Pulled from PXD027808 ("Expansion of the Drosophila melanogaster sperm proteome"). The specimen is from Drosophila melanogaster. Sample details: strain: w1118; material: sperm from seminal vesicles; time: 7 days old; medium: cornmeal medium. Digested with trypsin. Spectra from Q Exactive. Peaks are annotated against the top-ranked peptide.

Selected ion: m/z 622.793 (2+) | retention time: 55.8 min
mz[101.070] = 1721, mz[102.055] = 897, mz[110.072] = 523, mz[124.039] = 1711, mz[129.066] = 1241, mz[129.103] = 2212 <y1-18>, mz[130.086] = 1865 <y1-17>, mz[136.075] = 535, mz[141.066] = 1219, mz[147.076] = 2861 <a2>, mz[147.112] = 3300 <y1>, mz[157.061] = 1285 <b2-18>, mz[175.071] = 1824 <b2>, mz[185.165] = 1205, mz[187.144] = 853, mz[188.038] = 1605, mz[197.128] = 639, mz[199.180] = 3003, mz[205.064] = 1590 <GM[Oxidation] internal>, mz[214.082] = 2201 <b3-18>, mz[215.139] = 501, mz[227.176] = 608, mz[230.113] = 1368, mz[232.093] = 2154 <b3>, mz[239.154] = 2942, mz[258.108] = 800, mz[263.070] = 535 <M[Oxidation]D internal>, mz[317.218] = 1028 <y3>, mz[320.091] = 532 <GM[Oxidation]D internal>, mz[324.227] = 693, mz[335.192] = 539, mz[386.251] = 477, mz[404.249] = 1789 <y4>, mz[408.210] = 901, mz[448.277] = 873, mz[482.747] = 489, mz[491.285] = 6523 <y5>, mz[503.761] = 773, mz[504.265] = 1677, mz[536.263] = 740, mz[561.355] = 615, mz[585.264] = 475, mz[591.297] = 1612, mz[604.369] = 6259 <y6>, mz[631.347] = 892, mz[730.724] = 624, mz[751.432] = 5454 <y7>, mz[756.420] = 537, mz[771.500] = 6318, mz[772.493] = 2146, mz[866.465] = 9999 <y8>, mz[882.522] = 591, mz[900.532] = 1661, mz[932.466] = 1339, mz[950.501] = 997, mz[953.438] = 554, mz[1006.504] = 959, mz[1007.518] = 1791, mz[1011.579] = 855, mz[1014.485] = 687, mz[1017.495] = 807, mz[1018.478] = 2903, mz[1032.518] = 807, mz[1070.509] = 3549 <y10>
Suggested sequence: SSGM[Oxidation]DFLSSGIK (high, 99%)
Chemical formula: C52H85N13O20S; Share of listed intensity explained: 50%; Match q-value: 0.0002; Organism: Drosophila melanogaster; Neutral mass: 1243.571 Da